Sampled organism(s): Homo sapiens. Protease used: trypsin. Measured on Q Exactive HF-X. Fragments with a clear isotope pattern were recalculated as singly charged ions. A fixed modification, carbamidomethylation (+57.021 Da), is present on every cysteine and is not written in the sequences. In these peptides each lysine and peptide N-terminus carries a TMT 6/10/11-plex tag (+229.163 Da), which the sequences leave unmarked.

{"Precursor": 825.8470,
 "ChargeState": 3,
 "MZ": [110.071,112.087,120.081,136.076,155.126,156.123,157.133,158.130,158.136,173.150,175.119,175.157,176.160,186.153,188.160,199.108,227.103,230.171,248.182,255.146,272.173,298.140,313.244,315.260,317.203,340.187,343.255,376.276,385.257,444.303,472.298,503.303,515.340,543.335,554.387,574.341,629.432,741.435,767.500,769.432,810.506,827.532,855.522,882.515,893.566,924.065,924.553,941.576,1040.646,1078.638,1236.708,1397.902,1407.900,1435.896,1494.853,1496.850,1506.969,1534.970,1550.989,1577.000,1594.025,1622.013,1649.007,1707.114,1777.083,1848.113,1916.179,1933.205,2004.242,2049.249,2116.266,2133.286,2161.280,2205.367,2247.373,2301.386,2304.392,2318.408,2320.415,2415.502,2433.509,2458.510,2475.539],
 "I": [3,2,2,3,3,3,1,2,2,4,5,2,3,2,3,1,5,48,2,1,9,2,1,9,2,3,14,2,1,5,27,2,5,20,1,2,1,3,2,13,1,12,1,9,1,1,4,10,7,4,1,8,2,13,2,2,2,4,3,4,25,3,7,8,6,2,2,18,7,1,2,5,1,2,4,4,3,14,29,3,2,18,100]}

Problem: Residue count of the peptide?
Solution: Residue count: 16.

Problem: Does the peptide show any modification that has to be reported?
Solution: No reportable modification.

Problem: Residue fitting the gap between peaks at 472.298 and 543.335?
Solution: The gap comes to 71.037. The residue that fits is alanine (A), residue mass 71.037.

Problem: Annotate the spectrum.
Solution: immonium R-NH3 (112.087); y(1) (175.119); internal PT (199.108); internal PE (227.103); tag ion (230.171); y(2)-NH3 (255.146); y(2) (272.173); internal EAP (298.140); a(1) (315.260); internal PEL (340.187); b(1) (343.255); a(2) (444.303); b(2) (472.298); a(3) (515.340); b(3) (543.335); internal PVK (554.387); y(3) (629.432); a(5) (741.435); internal PVKVN (767.500); b(5) (769.432); y(5)-NH3 (810.506); y(5) (827.532); b(6) (882.515); internal PELPVK (893.566); b(13)++ (924.065); y(6)-NH3 (924.553); y(6) (941.576); y(7) (1040.646); b(8) (1078.638); y(8) (1397.902); a(9) (1407.900); b(9) (1435.896); a(10) (1506.969); b(10) (1534.970); y(10)-NH3 (1577.000); y(10) (1594.025); b(11) (1649.007); y(11) (1707.114); y(13)-NH3 (1916.179); y(13) (1933.205); y(14) (2004.242); y(15)-NH3 (2116.266); y(15) (2133.286); p (2475.539)

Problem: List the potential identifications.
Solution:
1. LEAPELPVKVNPTKPR | 0.99